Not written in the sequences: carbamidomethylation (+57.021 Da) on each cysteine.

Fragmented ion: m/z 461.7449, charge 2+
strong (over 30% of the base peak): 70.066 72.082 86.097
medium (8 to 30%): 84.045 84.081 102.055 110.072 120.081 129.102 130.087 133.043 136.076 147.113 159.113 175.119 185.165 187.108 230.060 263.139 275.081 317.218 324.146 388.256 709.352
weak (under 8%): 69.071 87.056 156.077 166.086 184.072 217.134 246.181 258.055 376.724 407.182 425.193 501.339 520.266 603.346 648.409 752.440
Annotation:
147.11	y1 +K
317.22	y3 +GI
388.26	y4 +A
501.34	y5 +I
648.41	y6 +F
275.08	b2 +CN
129.10	y1-H2O
130.09	y1-NH3
258.06	b2-NH3
133.04	a1
84.08	immonium K-NH3
86.10	immonium L/I
87.06	immonium N
120.08	immonium F
Putative IDs:
* CNFIAGIK (99%)
Modifications: only the fixed ones
Formula: C41H67N11O11S
Theoretical neutral mass: 921.4742 Da
Bonds covered: 5 of 7
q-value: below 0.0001
Observed mass: 921.475 Da
Order not shown by the fragments: C1-N2, G6-I7

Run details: Digest: trypsin. How were the ions fragmented? By HCD.